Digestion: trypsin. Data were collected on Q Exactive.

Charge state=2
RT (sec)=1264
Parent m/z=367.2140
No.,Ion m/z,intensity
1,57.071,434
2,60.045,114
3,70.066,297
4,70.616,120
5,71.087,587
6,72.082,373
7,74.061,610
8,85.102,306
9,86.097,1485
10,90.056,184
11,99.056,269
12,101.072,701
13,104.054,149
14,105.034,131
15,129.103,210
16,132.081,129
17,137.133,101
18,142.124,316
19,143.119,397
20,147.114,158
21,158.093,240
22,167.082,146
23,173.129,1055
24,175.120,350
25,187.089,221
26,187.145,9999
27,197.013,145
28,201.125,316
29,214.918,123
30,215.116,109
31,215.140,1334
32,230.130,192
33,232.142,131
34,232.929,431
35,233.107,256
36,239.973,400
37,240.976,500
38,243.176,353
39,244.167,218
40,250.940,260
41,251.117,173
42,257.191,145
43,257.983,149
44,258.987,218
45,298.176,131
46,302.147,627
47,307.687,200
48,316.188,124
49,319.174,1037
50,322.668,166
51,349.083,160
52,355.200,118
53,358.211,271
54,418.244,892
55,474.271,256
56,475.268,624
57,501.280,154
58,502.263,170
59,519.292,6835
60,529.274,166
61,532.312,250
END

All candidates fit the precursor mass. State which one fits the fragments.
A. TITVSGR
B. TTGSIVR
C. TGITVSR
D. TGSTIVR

(A)

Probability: 99%
Ion assignments:
60.045: imm S
72.082: imm V
74.061: a1
86.097: imm L/I
158.093: y1-NH3
173.129: internal TV-CO
175.120: y1
187.145: a2
201.125: internal TV
215.116: y2-NH3
215.140: b2
232.142: y2
298.176: b3-H2O
302.147: y3-NH3
307.687: y6-H2O^2+
316.188: b3
319.174: y3
358.211: parent-H2O^2+
418.244: y4
501.280: y5-H2O
502.263: y5-NH3
519.292: y5